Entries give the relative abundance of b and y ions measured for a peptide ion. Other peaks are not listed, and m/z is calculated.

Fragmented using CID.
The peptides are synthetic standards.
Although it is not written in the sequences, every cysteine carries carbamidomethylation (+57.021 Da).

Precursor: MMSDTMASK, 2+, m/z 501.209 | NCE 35
picco 234.145 int. 10 = y2
picco 263.088 int. 210 = b2
picco 305.182 int. 20 = y3
picco 350.120 int. 20 = b3
picco 435.688 int. 10 = y8 2+
picco 436.222 int. 40 = y4
picco 465.147 int. 20 = b4
picco 537.270 int. 30 = y5
picco 652.297 int. 50 = y6
picco 739.329 int. 999 = y7
picco 768.273 int. 20 = b7
picco 855.305 int. 10 = b8
picco 870.370 int. 190 = y8

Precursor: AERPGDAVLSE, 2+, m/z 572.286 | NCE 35
picco 201.087 int. 60 = b2
picco 235.092 int. 410 = y2
picco 313.648 int. 20 = b6 2+
picco 348.177 int. 190 = y3
picco 349.167 int. 40 = b7 2+
picco 357.188 int. 160 = b3
picco 398.701 int. 50 = b8 2+
picco 447.245 int. 50 = y4
picco 454.241 int. 30 = b4
picco 455.243 int. 380 = b9 2+
picco 472.246 int. 40 = y9 2+
picco 498.759 int. 639 = b10 2+
picco 511.262 int. 20 = b5
picco 518.282 int. 180 = y5
picco 536.767 int. 70 = y10 2+
picco 626.289 int. 80 = b6
picco 690.330 int. 40 = y7
picco 697.326 int. 90 = b7
picco 787.383 int. 210 = y8
picco 796.395 int. 699 = b8
picco 909.479 int. 999 = b9
picco 943.484 int. 50 = y9
picco 996.511 int. 220 = b10

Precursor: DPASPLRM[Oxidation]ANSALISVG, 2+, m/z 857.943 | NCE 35
picco 375.224 int. 24 = y4
picco 488.308 int. 24 = y5
picco 614.293 int. 119 = b12 2+
picco 646.377 int. 12 = y7
picco 670.835 int. 666 = b13 2+
picco 672.869 int. 24 = y13 2+
picco 716.385 int. 12 = y14 2+
picco 727.377 int. 999 = b14 2+
picco 737.394 int. 24 = b7
picco 770.893 int. 309 = b15 2+
picco 820.427 int. 321 = b16 2+
picco 884.429 int. 12 = b8
picco 955.467 int. 24 = b9
picco 1069.510 int. 36 = b10
picco 1156.542 int. 24 = b11
picco 1227.579 int. 83 = b12
picco 1340.663 int. 107 = b13
picco 1344.730 int. 24 = y13
picco 1453.747 int. 48 = b14

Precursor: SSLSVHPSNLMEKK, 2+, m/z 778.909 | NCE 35
picco 275.208 int. 50 = y2
picco 288.155 int. 10 = b3
picco 375.187 int. 30 = b4
picco 404.250 int. 30 = y3
picco 474.256 int. 40 = b5
picco 535.291 int. 40 = y4
picco 542.284 int. 130 = y9 2+
picco 591.819 int. 40 = y10 2+
picco 611.315 int. 340 = b6
picco 635.335 int. 120 = y11 2+
picco 648.375 int. 20 = y5
picco 691.877 int. 90 = y12 2+
picco 705.856 int. 30 = b13 2+
picco 708.367 int. 20 = b7
picco 735.393 int. 50 = y13 2+
picco 762.418 int. 70 = y6
picco 795.400 int. 10 = b8
picco 849.450 int. 70 = y7
picco 909.442 int. 20 = b9
picco 946.503 int. 999 = y8
picco 1022.527 int. 70 = b10
picco 1083.562 int. 450 = y9
picco 1153.567 int. 110 = b11
picco 1182.630 int. 50 = y10
picco 1269.662 int. 30 = y11
picco 1282.610 int. 260 = b12
picco 1382.746 int. 10 = y12
picco 1410.705 int. 80 = b13